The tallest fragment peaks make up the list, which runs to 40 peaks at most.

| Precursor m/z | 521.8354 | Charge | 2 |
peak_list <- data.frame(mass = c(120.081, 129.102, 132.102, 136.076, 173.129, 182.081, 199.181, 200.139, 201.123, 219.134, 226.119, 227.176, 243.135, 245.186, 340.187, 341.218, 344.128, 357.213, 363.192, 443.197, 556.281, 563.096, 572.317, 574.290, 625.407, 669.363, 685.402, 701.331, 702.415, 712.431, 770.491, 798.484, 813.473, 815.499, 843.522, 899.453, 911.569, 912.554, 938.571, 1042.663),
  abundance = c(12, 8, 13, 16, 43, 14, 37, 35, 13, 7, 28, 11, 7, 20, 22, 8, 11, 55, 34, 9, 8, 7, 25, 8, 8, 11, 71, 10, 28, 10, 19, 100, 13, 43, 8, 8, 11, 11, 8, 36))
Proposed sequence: LSRASGILLL
Reliability: likely, 70%
Also possible: SIRASGLILL, unlikely, 20%
More than one sequence is compatible with the scan.
Annotated peaks, assuming the first: 132.102: y1 | 173.129: a2 | 201.123: b2 | 227.176: y2-H2O | 245.186: y2 | 572.317: b6 | 685.402: b7 | 770.491: a8 | 798.484: b8 | 911.569: b9 | 912.554: y9-NH3 | 1042.663: p

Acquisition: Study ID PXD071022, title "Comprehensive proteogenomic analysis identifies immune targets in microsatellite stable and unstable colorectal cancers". Sampled organism(s): Homo sapiens. The sample: material: primary tumor tissue (colon); clinical group: colorectal adenocarcinoma; extract: HLA class I peptides (W6/32 immunoprecipitation). Digestion enzyme: none used. Which instrument? Orbitrap Ascend.